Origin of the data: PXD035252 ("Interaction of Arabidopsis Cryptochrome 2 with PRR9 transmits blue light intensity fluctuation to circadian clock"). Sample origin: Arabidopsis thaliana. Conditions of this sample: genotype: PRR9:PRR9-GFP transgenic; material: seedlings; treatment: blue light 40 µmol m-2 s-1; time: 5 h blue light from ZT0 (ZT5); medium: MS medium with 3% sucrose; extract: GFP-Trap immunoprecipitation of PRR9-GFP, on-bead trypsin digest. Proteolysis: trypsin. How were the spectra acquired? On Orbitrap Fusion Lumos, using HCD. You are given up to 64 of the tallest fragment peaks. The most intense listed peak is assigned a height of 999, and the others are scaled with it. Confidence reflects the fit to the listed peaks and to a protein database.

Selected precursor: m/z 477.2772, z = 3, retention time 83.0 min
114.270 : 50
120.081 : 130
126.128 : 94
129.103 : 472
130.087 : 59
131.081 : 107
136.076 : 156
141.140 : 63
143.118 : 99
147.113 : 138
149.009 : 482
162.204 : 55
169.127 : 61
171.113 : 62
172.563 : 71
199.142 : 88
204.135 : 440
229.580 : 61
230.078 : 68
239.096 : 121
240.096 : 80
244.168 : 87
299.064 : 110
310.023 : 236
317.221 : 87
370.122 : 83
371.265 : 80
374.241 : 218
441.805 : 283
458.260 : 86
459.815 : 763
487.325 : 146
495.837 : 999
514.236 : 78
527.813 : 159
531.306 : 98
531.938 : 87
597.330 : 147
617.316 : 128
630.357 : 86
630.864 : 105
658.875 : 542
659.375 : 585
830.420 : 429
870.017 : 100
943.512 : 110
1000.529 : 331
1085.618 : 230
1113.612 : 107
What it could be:
1. IGGFRLPSDLGLGK | almost certain, 99%
PTMs: none
Chemical formula: C65H108N18O18
Calculated monoisotopic mass: 1428.8089 Da
Error: +0.6 ppm
Intensity explained: 40%
Backbone bonds with an ion: 8 of 13
Source protein: Putative ribosomal large subunit pseudouridine synthase SVR1, chloroplastic (SVR1, Q8L960)
Position in protein: 381-394
Precursor neutral mass: 1428.810 Da
Labelled peaks:
y1 +K	147.113
y2 +G	204.135
y3 +L	317.221
y4 +G	374.241
y5 +L	487.325
y5++	244.168
y12++	630.357
y13++ +G	658.875
b2 +IG	171.113
b5 +GFR	531.306
b9	943.512
b11 +LG	1113.612
y1-H2O	129.103
y1-NH3	130.087
a2	143.118
a11	1085.618
F immonium	120.081
y12++ M+1	630.864
y13++ M+1	659.375